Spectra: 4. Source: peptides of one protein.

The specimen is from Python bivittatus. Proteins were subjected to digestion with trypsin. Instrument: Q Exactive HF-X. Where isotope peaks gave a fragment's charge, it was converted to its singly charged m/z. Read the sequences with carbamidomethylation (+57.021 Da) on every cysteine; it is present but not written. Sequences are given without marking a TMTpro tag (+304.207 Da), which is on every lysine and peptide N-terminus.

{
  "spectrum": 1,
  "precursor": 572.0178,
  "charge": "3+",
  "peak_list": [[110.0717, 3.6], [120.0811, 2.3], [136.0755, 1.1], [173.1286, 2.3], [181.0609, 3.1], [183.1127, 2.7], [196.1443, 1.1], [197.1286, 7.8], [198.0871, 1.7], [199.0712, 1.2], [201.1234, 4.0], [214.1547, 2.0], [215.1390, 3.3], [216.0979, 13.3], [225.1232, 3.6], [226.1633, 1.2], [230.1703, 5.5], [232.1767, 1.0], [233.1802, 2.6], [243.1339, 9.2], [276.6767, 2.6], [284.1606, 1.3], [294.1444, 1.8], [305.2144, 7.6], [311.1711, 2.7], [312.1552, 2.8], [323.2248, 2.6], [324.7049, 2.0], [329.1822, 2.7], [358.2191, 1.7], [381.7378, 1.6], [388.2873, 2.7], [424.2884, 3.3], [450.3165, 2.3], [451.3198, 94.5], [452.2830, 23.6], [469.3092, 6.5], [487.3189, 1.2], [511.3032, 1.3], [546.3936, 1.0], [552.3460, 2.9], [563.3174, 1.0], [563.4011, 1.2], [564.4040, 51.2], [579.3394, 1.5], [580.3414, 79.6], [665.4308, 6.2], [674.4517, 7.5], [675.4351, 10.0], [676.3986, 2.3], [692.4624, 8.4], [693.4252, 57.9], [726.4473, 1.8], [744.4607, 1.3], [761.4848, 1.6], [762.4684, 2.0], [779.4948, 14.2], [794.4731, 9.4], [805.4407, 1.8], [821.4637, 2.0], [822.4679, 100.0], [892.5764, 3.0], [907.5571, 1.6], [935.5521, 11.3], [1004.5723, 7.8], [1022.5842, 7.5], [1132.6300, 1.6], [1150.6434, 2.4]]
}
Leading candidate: FQLELSQIK (prob. 99%)
Ions assigned: 120.08 = imm. F, 173.13 = internal LS-CO, 183.11 = internal LS-H2O, 198.09 = internal SQ-H2O, 201.12 = internal LS, 215.14 = internal LE-CO, 216.10 = internal SQ, 225.12 = internal LE-H2O, 226.16 = y1^2, 243.13 = internal LE, 305.21 = whole tag, 311.17 = internal LSQ-H2O, 329.18 = internal LSQ, 381.74 = y4-NH3^2, 424.29 = a1, 451.32 = y1, 452.28 = b1, 546.39 = y2-H2O, 552.35 = a2, 563.32 = b2-NH3, 564.40 = y2, 580.34 = b2, 665.43 = a3, 674.45 = y3-H2O, 675.44 = y3-NH3, 676.40 = b3-NH3, 692.46 = y3, 693.43 = b3, 761.48 = y4-H2O, 762.47 = y4-NH3, 779.49 = y4, 794.47 = a4, 805.44 = b4-NH3, 822.47 = b4, 892.58 = y5, 907.56 = a5, 935.55 = b5, 1004.57 = b6-H2O, 1022.58 = b6, 1132.63 = b7-H2O, 1150.64 = b7

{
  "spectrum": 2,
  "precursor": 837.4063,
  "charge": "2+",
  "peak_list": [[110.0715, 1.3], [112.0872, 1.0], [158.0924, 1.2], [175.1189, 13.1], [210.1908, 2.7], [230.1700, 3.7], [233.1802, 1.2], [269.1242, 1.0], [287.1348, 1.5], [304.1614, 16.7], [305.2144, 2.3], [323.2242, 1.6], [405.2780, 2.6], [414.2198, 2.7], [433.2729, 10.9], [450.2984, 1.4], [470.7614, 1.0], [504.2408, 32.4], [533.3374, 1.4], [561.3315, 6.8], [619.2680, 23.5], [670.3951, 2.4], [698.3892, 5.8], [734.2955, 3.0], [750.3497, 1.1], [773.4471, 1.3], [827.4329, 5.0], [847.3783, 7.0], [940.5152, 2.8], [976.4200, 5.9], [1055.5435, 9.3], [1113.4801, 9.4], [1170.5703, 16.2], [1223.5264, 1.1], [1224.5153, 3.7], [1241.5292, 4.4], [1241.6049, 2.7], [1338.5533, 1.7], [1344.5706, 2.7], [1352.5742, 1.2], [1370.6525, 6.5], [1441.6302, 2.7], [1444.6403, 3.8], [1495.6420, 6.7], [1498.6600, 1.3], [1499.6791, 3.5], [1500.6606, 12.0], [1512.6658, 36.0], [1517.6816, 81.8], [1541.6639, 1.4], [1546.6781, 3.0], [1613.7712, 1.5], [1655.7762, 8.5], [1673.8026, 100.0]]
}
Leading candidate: QQHELDDAEER (prob. 99%)
Ions assigned: 110.07 = imm. H, 112.09 = imm. R-NH3, 158.09 = y1-NH3, 175.12 = y1, 287.13 = y2-NH3, 304.16 = y2, 305.21 = whole tag, 405.28 = a1, 433.27 = b1, 470.76 = b5^2, 504.24 = y4, 533.34 = a2, 561.33 = b2, 619.27 = y5, 670.40 = a3, 698.39 = b3, 734.30 = y6, 750.35 = b10^2, 827.43 = b4, 847.38 = y7, 940.52 = b5, 976.42 = y8, 1055.54 = b6, 1113.48 = y9, 1170.57 = b7, 1223.53 = y10-H2O, 1224.52 = y10-NH3, 1241.53 = y10, 1241.60 = b8, 1370.65 = b9, 1499.68 = b10, 1673.80 = precursor

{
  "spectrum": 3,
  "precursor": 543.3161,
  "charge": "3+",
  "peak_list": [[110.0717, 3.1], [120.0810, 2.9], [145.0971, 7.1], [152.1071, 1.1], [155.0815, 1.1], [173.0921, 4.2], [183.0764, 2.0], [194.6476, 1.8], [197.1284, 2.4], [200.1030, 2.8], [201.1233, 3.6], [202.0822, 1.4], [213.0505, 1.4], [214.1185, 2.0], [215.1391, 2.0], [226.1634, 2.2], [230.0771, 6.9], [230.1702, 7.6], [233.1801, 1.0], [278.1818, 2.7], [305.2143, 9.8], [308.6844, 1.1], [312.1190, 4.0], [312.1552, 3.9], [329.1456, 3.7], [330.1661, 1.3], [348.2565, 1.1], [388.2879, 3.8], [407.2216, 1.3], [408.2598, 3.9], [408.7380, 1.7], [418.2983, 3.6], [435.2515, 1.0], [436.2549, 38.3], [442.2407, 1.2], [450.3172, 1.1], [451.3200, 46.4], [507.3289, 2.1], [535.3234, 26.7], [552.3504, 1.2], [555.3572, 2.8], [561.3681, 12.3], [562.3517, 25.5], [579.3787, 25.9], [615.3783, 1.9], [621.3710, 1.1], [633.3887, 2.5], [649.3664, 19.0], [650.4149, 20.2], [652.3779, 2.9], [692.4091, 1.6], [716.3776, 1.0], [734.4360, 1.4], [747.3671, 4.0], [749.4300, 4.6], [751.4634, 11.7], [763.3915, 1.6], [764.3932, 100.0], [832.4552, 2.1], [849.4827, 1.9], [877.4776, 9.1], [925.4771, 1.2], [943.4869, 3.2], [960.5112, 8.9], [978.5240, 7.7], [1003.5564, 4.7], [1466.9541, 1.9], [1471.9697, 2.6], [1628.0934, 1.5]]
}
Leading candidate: MVNDLTAQK (prob. 99%)
Ions assigned: 145.10 = internal TA-CO, 155.08 = internal TA-H2O, 173.09 = internal TA, 197.13 = internal LT-H2O, 200.10 = internal AQ, 202.08 = internal ND-CO, 214.12 = internal VN, 215.14 = internal LT, 226.16 = y1^2, 230.08 = internal ND, 305.21 = whole tag, 312.16 = internal DLT-H2O, 329.15 = internal VND, 330.17 = internal DLT, 408.26 = a1, 436.25 = b1, 451.32 = y1, 507.33 = a2, 535.32 = b2, 561.37 = y2-H2O, 562.35 = y2-NH3, 579.38 = y2, 621.37 = a3, 633.39 = y3-NH3, 649.37 = b3, 650.41 = y3, 734.44 = y4-NH3, 747.37 = b4-NH3, 751.46 = y4, 764.39 = b4, 849.48 = a5, 877.48 = b5, 960.51 = b6-H2O, 978.52 = b6

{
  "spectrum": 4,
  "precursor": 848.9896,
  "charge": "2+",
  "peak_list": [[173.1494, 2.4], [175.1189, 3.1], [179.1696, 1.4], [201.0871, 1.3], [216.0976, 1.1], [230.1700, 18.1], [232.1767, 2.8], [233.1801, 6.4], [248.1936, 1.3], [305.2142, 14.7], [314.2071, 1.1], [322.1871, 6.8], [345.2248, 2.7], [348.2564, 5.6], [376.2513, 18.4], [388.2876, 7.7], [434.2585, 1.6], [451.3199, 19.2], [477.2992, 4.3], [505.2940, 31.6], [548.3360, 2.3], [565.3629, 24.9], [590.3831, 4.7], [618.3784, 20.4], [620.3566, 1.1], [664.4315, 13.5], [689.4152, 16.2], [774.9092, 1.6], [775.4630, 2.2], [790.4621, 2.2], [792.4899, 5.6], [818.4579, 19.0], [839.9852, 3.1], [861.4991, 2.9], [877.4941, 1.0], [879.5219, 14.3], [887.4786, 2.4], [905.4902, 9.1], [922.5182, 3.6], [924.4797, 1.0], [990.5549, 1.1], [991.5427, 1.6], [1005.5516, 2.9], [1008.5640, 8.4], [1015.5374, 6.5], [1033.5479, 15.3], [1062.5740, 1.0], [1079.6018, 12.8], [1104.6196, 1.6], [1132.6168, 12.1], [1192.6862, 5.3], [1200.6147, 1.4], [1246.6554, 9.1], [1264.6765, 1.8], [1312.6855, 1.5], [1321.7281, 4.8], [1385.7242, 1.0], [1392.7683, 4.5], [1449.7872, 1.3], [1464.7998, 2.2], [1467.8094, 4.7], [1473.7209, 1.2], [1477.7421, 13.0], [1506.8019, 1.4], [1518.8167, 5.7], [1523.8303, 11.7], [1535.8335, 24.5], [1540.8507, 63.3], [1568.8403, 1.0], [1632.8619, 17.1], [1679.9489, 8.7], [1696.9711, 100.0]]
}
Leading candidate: AEIAESQVNK (prob. 99%)
Ions assigned: 201.09 = internal AE, 216.10 = internal SQ, 305.21 = whole tag, 348.26 = a1, 376.25 = b1, 451.32 = y1, 477.30 = a2, 505.29 = b2, 548.34 = y2-NH3, 565.36 = y2, 590.38 = a3, 618.38 = b3, 664.43 = y3, 689.42 = b4, 775.46 = y4-NH3, 790.46 = a5, 792.49 = y4, 818.46 = b5, 839.99 = precursor-H2O^2, 877.49 = a6, 879.52 = y5, 887.48 = b6-H2O, 905.49 = b6, 990.55 = y6-H2O, 991.54 = y6-NH3, 1005.55 = a7, 1008.56 = y6, 1015.54 = b7-H2O, 1033.55 = b7, 1062.57 = y7-NH3, 1079.60 = y7, 1104.62 = a8, 1132.62 = b8, 1192.69 = y8, 1246.66 = b9, 1321.73 = y9, 1696.97 = precursor

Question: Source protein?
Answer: Myosin heavy chain, cardiac muscle isoform isoform X3 (LOC103050634, A0A9F2QWV4).